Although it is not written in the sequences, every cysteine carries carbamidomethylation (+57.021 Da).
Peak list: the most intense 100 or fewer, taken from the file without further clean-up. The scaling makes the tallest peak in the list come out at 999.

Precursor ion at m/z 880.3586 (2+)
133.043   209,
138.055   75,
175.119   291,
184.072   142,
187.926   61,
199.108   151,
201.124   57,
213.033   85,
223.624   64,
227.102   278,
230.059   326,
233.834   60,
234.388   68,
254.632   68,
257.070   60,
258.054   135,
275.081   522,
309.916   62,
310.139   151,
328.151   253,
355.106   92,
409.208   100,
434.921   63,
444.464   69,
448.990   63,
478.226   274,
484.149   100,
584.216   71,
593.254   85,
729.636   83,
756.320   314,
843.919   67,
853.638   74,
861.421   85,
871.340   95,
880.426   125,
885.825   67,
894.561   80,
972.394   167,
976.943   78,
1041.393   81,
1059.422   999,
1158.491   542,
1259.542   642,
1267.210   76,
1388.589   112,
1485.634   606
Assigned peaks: y(1) +R = 175.119, y(4) +TSD = 478.226, y(5) +D = 593.254, y(6) +Y = 756.320, y(7) +D = 871.340, y(8) +T = 972.394, y(9) +S = 1059.422, y(10) +V = 1158.491, y(11) +T = 1259.542, y(12) +E = 1388.589, y(13) +P = 1485.634, b(2) +CN = 275.081, b(2)-H2O = 257.070, b(2)-NH3 = 258.054, b(3)-NH3 = 355.106, b(4)-NH3 = 484.149, b(5)-H2O = 584.216, a(1) = 133.043, internal-PE-CO = 199.108, internal-TV = 201.124, internal-PE = 227.102, internal-PET-H2O = 310.139, internal-PET = 328.151
Suggested sequence: CNPETVSTDYDTSDR (almost certain)
PTMs: only the fixed ones
Molecular formula: C69H106N20O32S
Error: +1.3 ppm
Matched intensity: 74%
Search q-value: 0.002
Measured neutral mass: 1758.703 Da
Specificity: one end was not made by the enzyme

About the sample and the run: Protease for the digest: trypsin. Spectra from Q Exactive. Fragment peaks have been charge-reduced to 1+ wherever their charge could be determined.